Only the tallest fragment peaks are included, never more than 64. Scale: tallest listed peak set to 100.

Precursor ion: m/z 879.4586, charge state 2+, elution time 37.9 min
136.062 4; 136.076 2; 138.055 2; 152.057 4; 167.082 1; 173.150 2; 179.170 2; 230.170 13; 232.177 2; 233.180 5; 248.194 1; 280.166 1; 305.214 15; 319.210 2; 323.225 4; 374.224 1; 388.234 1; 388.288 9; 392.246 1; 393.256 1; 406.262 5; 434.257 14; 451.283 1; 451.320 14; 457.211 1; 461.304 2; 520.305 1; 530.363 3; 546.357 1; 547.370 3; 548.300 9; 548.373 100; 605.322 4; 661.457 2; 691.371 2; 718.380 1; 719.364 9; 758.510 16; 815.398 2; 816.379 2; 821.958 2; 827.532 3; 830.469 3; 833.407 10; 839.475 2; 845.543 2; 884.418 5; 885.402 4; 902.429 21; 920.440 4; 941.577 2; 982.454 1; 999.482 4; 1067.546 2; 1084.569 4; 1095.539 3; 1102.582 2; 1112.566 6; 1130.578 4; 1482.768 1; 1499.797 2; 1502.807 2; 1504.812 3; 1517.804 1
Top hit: [TMTpro]-ENGNNS[Phospho]PLPK[TMTpro] (prob. 0.99)
Mods: a TMTpro tag on the N-terminus, phosphorylation on S6 and a TMTpro tag on K10; Calculated monoisotopic mass: 1756.9006 Da; Error: +1.2 ppm; Share of listed intensity explained: 69%; Bonds covered: 9 of 9; Protein match: Protein FAM117B (Fam117b, Q3U3E2); Residues: 439-448; Protein's organism: Mus musculus; Measured neutral mass: 1756.903 Da; Residues the ladder does not order: none
Ion assignments:
* 305.214 = cleaved tag
* 406.262 = a1
* 434.257 = b1
* 451.320 = y1
* 520.305 = a2
* 530.363 = y2-H2O
* 548.300 = b2
* 548.373 = y2
* 605.322 = b3
* 661.457 = y3
* 691.371 = a4
* 719.364 = b4
* 758.510 = y4
* 815.398 = b5-H2O
* 816.379 = b5-NH3
* 827.532 = y5-H3PO4
* 830.469 = prec-H3PO4 2+
* 833.407 = b5
* 902.429 = b6-H3PO4
* 941.577 = y6-H3PO4
* 999.482 = b7-H3PO4
* 1112.566 = b8-H3PO4

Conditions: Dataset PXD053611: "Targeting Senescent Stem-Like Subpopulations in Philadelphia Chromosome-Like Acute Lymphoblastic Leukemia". Origin (species): Mus musculus. Conditions of this sample: run type: fraction series; material: leukemia cells from xenograft; health: CRLF2-rearranged Ph-like B-cell acute lymphoblastic leukemia; treatment: ruxolitinib in vivo; extract: TiO2 phosphopeptide enrichment; mixed channels: ruxolitinib 0, 3, 7, 28, 56 days in two xenograft models; fraction: 15. Protein cleavage by trypsin. Run on Q Exactive HF, fragmented with HCD.